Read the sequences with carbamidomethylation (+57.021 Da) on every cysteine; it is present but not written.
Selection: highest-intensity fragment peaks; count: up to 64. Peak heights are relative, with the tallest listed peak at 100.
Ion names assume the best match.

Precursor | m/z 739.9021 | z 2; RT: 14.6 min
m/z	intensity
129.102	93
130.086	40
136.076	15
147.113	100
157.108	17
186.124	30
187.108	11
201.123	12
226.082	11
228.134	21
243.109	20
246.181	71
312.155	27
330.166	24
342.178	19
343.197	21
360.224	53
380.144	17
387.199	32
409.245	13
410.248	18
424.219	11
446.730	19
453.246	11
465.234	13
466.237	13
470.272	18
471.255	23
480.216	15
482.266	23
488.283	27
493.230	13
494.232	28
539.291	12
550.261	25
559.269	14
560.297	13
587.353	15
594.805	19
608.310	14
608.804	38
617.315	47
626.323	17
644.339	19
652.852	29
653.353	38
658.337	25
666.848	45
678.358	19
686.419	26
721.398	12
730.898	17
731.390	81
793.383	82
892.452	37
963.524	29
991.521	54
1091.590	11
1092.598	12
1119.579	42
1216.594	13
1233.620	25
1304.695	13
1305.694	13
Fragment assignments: y1 = 147.113; y1-H2O = 129.102; b6 = 793.383; precursor-NH3 2+ = 731.390; y2 = 246.181; b8 = 991.521; y3 = 360.224; b10 2+ = 617.315; b11 2+ = 666.848; b9 = 1119.579; y1-NH3 = 130.086; b10-NH3 2+ = 608.804; y11-H2O 2+ iso1 = 653.353; b7 = 892.452; b3 = 387.199; y11-H2O 2+ = 652.852; a8 = 963.524; y4 = 488.283; y6 = 686.419; b10 = 1233.620; b4 = 550.261; b11-NH3 2+ = 658.337; y4-NH3 = 471.255; int(VQ) = 228.134; y3-NH3 = 343.197; int(QN) = 243.109; b7 2+ = 446.730; int(VQN) = 342.178; b5 = 678.358; y4-H2O = 470.272; precursor-H2O 2+ = 730.898; y5 = 587.353; Y immonium = 136.076; b10-H2O 2+ = 608.310; b9 2+ = 560.297; y11-H2O iso1 = 1305.694; y11-H2O = 1304.695; b10-NH3 = 1216.594; y9 = 1092.598; a9 = 1091.590
Rank 1: RTEYKDVVQNVK (very high, 99%)
Modified residues: none
Elemental formula: C64H107N19O21
Monoisotopic mass: 1477.7889 Da
Mass error: +0.5 ppm
Share of listed intensity explained: 77%
Cleavages seen: 9 of 11
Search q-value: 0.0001
Protein: PpiC-type peptidyl-prolyl cis-trans isomerase (Cthe_2633, A3DIQ3)
Residues: 318-329
Protein's organism: Acetivibrio thermocellus
Residues the ladder does not order: R1-E3

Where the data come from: Recorded for this sample: organism: SEM1b microbial consortium (Ruminiclostridium thermocellum, Coprothermobacter proteolyticus, Methanothermobacter thermautotrophicus and others); material: cells from culture; medium: spruce cellulose medium; time: 23 h. Enzyme: trypsin. Spectra were recorded on Q Exactive using HCD fragmentation.